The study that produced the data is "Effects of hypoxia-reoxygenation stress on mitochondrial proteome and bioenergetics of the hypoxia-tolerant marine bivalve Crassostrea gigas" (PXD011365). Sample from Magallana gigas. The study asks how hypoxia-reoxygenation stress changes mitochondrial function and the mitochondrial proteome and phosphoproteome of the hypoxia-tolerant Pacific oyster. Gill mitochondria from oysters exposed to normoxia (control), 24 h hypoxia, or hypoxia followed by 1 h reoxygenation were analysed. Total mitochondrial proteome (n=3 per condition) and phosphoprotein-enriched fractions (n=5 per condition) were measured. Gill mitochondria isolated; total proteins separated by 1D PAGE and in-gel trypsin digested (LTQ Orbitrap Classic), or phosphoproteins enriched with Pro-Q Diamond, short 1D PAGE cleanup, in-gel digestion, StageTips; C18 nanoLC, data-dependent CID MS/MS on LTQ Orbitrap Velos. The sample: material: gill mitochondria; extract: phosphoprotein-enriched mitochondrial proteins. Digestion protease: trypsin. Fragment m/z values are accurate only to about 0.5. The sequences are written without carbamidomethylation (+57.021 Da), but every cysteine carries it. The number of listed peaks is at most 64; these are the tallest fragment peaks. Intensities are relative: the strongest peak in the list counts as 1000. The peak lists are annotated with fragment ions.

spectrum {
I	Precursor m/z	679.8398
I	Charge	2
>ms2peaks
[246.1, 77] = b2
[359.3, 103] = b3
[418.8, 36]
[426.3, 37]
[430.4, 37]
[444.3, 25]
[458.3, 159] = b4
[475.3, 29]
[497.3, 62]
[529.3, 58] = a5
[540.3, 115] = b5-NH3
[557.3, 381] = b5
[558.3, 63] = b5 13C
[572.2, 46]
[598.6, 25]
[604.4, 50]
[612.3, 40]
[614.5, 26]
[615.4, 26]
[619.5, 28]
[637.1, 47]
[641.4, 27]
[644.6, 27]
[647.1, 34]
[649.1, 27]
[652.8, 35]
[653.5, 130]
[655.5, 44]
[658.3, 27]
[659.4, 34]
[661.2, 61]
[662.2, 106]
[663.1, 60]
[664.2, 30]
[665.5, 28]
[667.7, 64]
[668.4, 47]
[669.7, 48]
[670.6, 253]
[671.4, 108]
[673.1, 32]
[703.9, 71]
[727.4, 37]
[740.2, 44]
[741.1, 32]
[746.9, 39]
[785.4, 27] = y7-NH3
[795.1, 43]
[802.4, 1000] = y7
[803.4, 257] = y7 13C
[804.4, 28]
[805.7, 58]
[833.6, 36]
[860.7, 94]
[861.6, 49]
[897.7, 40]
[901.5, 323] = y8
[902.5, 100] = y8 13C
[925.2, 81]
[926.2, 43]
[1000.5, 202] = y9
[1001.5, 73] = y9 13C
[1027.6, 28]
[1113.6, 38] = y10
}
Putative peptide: MNIVVPNTEEGR
Certainty: high
Alternatives: none in contention
Mods: none | Bond coverage: 4 of 11 | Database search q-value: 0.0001